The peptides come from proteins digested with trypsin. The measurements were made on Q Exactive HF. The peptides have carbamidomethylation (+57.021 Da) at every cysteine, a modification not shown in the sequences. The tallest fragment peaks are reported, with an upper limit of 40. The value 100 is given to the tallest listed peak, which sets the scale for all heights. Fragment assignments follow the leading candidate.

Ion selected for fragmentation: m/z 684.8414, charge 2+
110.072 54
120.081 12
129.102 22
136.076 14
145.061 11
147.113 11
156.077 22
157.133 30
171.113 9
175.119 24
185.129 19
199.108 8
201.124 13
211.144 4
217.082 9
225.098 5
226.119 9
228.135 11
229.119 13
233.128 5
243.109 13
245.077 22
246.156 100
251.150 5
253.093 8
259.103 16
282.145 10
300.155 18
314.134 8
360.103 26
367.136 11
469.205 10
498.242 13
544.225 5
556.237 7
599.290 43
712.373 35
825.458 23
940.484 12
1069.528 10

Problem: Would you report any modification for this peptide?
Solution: No, none to report.

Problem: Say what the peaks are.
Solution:
- y2, 246.156
- immonium H, 110.072
- y5, 599.290
- y6, 712.373
- a2, 157.133
- int(DED), 360.103
- y1, 175.119
- y7, 825.458
- int(DE), 245.077
- b2, 185.129
- b3, 300.155
- y4, 498.242
- int(DL), 229.119
- int(DL-CO), 201.124
- y8, 940.484
- y9, 1069.528
- b3-H2O, 282.145
- int(DE-CO), 217.082
- int(HD), 253.093
- b5, 544.225
- int(HD-CO), 225.098

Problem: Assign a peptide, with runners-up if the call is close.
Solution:
* LADEDLLTHDAR | confident, 99%

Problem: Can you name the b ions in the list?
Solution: b2, b3 and b5.

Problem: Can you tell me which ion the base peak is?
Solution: The peak at m/z 246.156 comes from y2, that is, the last 2 residues (AR), charge 1+.

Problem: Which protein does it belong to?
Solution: Zuotin (ZUO1, P32527), residues 80 to 91.